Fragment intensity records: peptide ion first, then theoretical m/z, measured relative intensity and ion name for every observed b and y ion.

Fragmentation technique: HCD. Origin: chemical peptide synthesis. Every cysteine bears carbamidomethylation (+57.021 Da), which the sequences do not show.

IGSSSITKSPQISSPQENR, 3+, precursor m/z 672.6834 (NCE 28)
mass 171.11 | intensity 260 | assignment b2
mass 175.12 | intensity 50 | assignment y1
mass 258.14 | intensity 160 | assignment b3
mass 289.16 | intensity 100 | assignment y2
mass 322.16 | intensity 350 | assignment y5++
mass 345.18 | intensity 40 | assignment b4
mass 365.68 | intensity 70 | assignment y6++
mass 409.19 | intensity 40 | assignment y7++
mass 418.20 | intensity 50 | assignment y3
mass 432.21 | intensity 70 | assignment b5
mass 479.76 | intensity 30 | assignment b10++
mass 543.79 | intensity 160 | assignment b11++
mass 545.29 | intensity 50 | assignment b6
mass 546.26 | intensity 60 | assignment y4
mass 578.29 | intensity 180 | assignment y10++
mass 600.34 | intensity 80 | assignment b12++
mass 621.81 | intensity 50 | assignment y11++
mass 643.32 | intensity 870 | assignment y5
mass 643.85 | intensity 30 | assignment b13++
mass 646.34 | intensity 20 | assignment b7
mass 685.85 | intensity 110 | assignment y12++
mass 730.35 | intensity 440 | assignment y6
mass 736.38 | intensity 440 | assignment y13++
mass 774.44 | intensity 40 | assignment b8
mass 792.92 | intensity 220 | assignment y14++
mass 817.38 | intensity 1000 | assignment y7
mass 836.44 | intensity 370 | assignment y15++
mass 861.47 | intensity 120 | assignment b9
mass 879.95 | intensity 260 | assignment y16++
mass 923.47 | intensity 350 | assignment y17++
mass 930.46 | intensity 350 | assignment y8
mass 951.98 | intensity 760 | assignment y18++
mass 958.52 | intensity 30 | assignment b10
mass 1058.52 | intensity 280 | assignment y9
mass 1086.58 | intensity 180 | assignment b11
mass 1155.58 | intensity 320 | assignment y10
mass 1199.66 | intensity 30 | assignment b12
mass 1242.61 | intensity 180 | assignment y11
mass 1370.70 | intensity 20 | assignment y12
mass 1373.73 | intensity 20 | assignment b14
mass 1471.75 | intensity 30 | assignment y13

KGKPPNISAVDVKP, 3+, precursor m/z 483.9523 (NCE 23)
mass 116.07 | intensity 500 | assignment y1
mass 244.17 | intensity 77 | assignment y2
mass 343.23 | intensity 269 | assignment y3
mass 368.23 | intensity 77 | assignment b7++
mass 447.26 | intensity 38 | assignment b9++
mass 496.80 | intensity 38 | assignment b10++
mass 554.31 | intensity 1000 | assignment b11++
mass 603.85 | intensity 500 | assignment b12++
mass 661.38 | intensity 115 | assignment y13++
mass 667.89 | intensity 346 | assignment b13++
mass 715.40 | intensity 38 | assignment y7
mass 1206.68 | intensity 38 | assignment b12

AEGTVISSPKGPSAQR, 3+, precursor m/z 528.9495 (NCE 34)
mass 175.12 | intensity 50 | assignment y1
mass 201.09 | intensity 360 | assignment b2
mass 258.11 | intensity 60 | assignment b3
mass 303.18 | intensity 10 | assignment y2
mass 359.16 | intensity 30 | assignment b4
mass 372.21 | intensity 40 | assignment y7++
mass 420.74 | intensity 260 | assignment y8++
mass 461.25 | intensity 10 | assignment y4
mass 464.25 | intensity 150 | assignment y9++
mass 507.77 | intensity 310 | assignment y10++
mass 558.30 | intensity 100 | assignment y5
mass 564.31 | intensity 500 | assignment y11++
mass 613.85 | intensity 330 | assignment y12++
mass 615.32 | intensity 310 | assignment y6
mass 664.37 | intensity 110 | assignment y13++
mass 692.88 | intensity 1000 | assignment y14++
mass 743.42 | intensity 60 | assignment y7
mass 757.40 | intensity 110 | assignment y15++
mass 840.47 | intensity 340 | assignment y8
mass 927.50 | intensity 130 | assignment y9
mass 1014.53 | intensity 300 | assignment y10
mass 1127.62 | intensity 70 | assignment y11

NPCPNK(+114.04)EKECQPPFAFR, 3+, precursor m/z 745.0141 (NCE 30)
mass 175.12 | intensity 90 | assignment y1
mass 212.10 | intensity 110 | assignment b2
mass 319.18 | intensity 50 | assignment y5++
mass 367.70 | intensity 250 | assignment y6++
mass 372.13 | intensity 150 | assignment b3
mass 393.22 | intensity 30 | assignment y3
mass 540.29 | intensity 30 | assignment y4
mass 637.35 | intensity 280 | assignment y5
mass 640.32 | intensity 40 | assignment y10++
mass 704.84 | intensity 50 | assignment y11++
mass 734.40 | intensity 930 | assignment y6
mass 825.91 | intensity 60 | assignment y12++
mass 862.46 | intensity 120 | assignment y7
mass 882.93 | intensity 90 | assignment y13++
mass 931.45 | intensity 1000 | assignment y14++
mass 1011.47 | intensity 190 | assignment y15++
mass 1022.49 | intensity 150 | assignment y8
mass 1151.53 | intensity 110 | assignment y9
mass 1279.63 | intensity 60 | assignment y10